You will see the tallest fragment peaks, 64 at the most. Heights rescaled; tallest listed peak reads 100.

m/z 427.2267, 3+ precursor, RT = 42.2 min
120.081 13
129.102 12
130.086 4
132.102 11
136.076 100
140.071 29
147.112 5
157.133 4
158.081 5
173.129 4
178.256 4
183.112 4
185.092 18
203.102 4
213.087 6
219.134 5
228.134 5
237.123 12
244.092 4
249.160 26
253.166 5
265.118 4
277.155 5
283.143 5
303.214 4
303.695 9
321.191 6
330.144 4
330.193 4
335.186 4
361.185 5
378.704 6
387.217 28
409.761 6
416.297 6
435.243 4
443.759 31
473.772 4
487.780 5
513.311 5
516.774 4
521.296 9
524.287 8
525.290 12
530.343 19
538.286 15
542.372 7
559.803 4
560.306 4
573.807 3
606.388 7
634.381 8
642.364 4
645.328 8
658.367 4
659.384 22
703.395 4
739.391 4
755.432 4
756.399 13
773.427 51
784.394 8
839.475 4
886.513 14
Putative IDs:
#1 ETYLNENLRK (prob. 0.99)
Mods: none | Mass error: +1.1 ppm | Intensity explained: 63% | Bond coverage: 8 of 9 | From protein: Structural maintenance of chromosomes protein 3 (SMC3, Q9UQE7) | Protein positions: 829-838 | Species: Homo sapiens | Neutral mass: 1278.658 Da
Assigned peaks:
136.076: immonium Y
773.427: y6
443.759: y7²⁺
387.217: y6²⁺
249.160: internal YL-CO
659.384: y5
530.343: y4
886.513: y7
756.399: y6-NH3
129.102: y1-H2O
525.290: y8²⁺
237.123: internal TY-CO
378.704: y6-NH3²⁺
321.191: y5-H2O²⁺
416.297: y3
213.087: b2-H2O
147.112: y1
513.311: y4-NH3
228.134: internal LN
277.155: internal YL
203.102: a2
435.243: y7-NH3²⁺
303.214: y2
265.118: internal TY
330.193: y5²⁺
130.086: y1-NH3
244.092: internal NE
642.364: y5-NH3
516.774: y8-NH3²⁺

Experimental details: The sample derives from Homo sapiens. The sample: clinical group: acute myeloid leukemia; extract: HLA-bound peptides (immunoprecipitation). The peptides were not produced by a protease digestion step. The data were collected using HCD fragmentation.